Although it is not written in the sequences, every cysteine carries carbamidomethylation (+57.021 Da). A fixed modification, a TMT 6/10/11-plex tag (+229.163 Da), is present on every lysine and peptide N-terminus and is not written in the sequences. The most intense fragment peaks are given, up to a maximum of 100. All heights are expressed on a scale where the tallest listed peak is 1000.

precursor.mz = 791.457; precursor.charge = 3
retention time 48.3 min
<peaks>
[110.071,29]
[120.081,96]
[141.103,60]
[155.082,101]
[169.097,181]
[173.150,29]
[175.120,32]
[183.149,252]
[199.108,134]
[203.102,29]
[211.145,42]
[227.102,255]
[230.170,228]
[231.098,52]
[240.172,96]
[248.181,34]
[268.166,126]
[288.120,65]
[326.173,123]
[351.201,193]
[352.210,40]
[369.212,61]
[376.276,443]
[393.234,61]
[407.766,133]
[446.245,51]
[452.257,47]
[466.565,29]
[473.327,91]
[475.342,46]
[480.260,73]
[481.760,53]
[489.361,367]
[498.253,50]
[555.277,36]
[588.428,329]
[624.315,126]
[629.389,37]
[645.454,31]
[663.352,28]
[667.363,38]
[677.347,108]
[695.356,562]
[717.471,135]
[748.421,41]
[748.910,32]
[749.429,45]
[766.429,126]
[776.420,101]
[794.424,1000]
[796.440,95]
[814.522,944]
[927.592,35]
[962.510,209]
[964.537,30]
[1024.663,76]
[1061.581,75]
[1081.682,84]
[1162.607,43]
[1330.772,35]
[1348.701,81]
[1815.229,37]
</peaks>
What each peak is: none
Top candidate: unknown

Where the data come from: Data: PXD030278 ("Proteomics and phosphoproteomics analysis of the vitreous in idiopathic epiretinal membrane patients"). The sample analysed here came from Homo sapiens. Vitreous lysed with protease and phosphatase inhibitors, acetone-precipitated, trypsin-digested, TMT-labelled, high-pH RP fractionated into 9 fractions, IMAC phosphopeptide enrichment; nanoLC-MS/MS on Orbitrap Exploris 480 with FAIMS, DDA HCD. Sample details: material: vitreous humor. Enzyme used for proteolysis: trypsin. Acquisition: HCD on Orbitrap Exploris 480.